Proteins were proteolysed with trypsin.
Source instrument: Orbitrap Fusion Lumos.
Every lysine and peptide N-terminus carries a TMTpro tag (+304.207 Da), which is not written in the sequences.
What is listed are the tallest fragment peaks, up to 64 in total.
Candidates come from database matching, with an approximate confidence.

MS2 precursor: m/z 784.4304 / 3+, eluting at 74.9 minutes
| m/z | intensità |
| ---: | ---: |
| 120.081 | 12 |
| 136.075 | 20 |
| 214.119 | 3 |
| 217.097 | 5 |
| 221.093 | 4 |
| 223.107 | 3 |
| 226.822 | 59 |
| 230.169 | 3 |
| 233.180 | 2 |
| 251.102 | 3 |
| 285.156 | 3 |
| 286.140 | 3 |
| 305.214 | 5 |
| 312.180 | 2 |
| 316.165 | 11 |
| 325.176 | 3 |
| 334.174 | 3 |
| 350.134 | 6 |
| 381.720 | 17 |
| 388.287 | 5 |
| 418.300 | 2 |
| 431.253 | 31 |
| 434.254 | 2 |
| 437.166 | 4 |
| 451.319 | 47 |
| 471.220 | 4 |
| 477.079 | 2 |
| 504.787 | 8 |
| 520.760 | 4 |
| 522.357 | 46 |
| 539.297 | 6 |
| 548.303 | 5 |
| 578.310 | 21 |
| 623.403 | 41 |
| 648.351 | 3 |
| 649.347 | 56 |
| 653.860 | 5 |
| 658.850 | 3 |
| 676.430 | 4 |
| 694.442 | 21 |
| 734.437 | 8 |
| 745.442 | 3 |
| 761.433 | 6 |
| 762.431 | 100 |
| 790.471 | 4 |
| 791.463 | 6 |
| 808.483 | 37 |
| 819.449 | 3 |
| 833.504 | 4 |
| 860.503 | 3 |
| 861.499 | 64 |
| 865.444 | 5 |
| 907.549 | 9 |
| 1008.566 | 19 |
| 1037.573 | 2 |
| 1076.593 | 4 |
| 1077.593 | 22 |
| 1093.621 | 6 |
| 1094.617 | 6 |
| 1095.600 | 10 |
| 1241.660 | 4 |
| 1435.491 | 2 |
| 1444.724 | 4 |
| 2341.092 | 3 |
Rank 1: GTN[Deamidated]AIVFSYGEVNATAK (95%)
Mods: deamidation on N3
Monoisotopic mass: 2350.2666 Da
Bonds covered: 13 of 16
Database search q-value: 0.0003
Species: Bdellovibrio bacteriovorus
Residues whose order the peaks leave open: G1-N3, G10-E11
Assigned peaks:
F immonium: 120.081
Y immonium: 136.075
internal-VN: 214.119
internal-YG: 221.093
internal-SY-CO: 223.107
internal-SY: 251.102
internal-VNA: 285.156
internal-GEV: 286.140
intact tag: 305.214
internal-VFS-H2O: 316.165
internal-VFS: 334.174
internal-YGE: 350.134
internal-SYGE: 437.166
y1: 451.319
y2: 522.357
b3: 578.310
y3: 623.403
b4: 649.347
y4-H2O: 676.430
y4: 694.442
a5: 734.437
b5: 762.431
y5-H2O: 790.471
y5-NH3: 791.463
y5: 808.483
a6: 833.504
b6: 861.499
y6: 907.549
b7: 1008.566
y8-NH3: 1076.593
b8-H2O: 1077.593
y8: 1093.621
y8 isotope: 1094.617
b8: 1095.600
b11: 1444.724